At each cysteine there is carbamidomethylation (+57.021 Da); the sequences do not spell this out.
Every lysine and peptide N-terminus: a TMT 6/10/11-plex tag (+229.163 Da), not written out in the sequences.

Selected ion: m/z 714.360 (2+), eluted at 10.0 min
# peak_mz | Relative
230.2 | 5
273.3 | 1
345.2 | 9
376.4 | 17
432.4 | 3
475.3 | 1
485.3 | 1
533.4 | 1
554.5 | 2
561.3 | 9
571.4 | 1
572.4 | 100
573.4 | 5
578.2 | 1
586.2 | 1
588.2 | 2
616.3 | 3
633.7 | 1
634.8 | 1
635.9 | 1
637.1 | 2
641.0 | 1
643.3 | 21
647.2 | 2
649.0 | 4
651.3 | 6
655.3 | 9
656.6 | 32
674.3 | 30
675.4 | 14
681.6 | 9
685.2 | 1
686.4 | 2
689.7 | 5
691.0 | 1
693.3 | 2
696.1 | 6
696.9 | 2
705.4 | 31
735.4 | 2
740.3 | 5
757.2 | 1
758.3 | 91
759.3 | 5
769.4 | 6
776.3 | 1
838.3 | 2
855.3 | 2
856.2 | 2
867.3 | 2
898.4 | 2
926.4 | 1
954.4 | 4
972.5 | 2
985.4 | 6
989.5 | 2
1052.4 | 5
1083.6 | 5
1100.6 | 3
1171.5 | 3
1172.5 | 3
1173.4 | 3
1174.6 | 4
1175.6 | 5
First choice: DSENT(+79.97)PVK - 99%
Modified residues: phosphorylation on T5
Calculated monoisotopic mass: 1426.7111 Da
Bonds covered: 5 of 7
Protein match: SWI/SNF complex subunit SMARCC1 (SMARCC1, Q92922)
Organism: Homo sapiens
Observed mass: 1426.705 Da
Fragment assignments:
345.2: b1+
376.4: y1+
432.4: b2+
554.5: y3-H2O+
561.3: b3+
572.4: y3+
573.4: y3+ isotope
655.3: y4-H3PO4+
705.4: precursor-H2O++
758.3: b5-H3PO4+
759.3: b5-H3PO4+ isotope
769.4: y5-H3PO4+
856.2: b5+
954.4: b7-H3PO4+
985.4: y7-H3PO4+
1052.4: b7+
1083.6: y7+

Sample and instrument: This sample is of Homo sapiens origin. Nuclear/cytosolic fractionation; LysC/trypsin digestion, TMT labelling and pooling, Fe-NTA phosphopeptide enrichment, high-pH reversed-phase fractionation (6 fractions); nanoLC on Accucore150 C18, Orbitrap Fusion Lumos, SPS-MS3 TMT. Recorded for this sample: strain: HEK293T; material: cells; extract: phosphopeptide enrichment (Fe-NTA); fraction: 3. Digestion was done with trypsin. The instrument in this experiment was Orbitrap Fusion Lumos; ions were fragmented by CID. Fragment masses are of low resolution, good to about 0.5 m/z.